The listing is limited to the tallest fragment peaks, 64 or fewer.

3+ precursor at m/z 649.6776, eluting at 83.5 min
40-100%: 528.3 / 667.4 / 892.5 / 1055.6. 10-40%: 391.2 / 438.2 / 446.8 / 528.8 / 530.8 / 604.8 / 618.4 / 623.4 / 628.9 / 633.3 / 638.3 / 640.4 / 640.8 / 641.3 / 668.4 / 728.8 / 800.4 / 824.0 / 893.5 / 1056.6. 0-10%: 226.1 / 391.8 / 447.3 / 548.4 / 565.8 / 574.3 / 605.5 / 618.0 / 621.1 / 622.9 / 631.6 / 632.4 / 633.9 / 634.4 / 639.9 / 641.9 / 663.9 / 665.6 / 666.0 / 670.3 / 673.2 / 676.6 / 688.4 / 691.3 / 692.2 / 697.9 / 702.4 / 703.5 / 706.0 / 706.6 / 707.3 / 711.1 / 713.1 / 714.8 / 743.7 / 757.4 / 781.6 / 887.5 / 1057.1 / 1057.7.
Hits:
  [TMTpro]-FTNPQPASPWDNLR: probable
Modified residues: a TMTpro tag on the N-terminus
Calculated mass: 1945.9971 Da
Cleavages seen: 6 of 13
Peak assignments:
  703.5 y5
  800.4 y6
  887.5 y7
  1055.6 y9
  528.3 y9 2+
  640.8 y11 2+
  697.9 y12 2+
  667.4 b3
  892.5 b5
  446.8 b5 2+
  530.8 b7 2+
  574.3 b8 2+
  622.9 b9 2+
  668.4 b3 13C
  893.5 b5 13C
  1056.6 y9 13C

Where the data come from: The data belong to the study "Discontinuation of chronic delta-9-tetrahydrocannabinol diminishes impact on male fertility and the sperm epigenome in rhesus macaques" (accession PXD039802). Material from Macaca mulatta was analysed. Conditions of this sample: run type: fraction series; material: seminal fluid; mixed conditions: pre-THC, moderate THC, heavy THC and post-discontinuation samples plus pooled reference. The protease used was trypsin. The spectra were recorded on Orbitrap Fusion. Expect fragment mass errors of up to 0.5 m/z.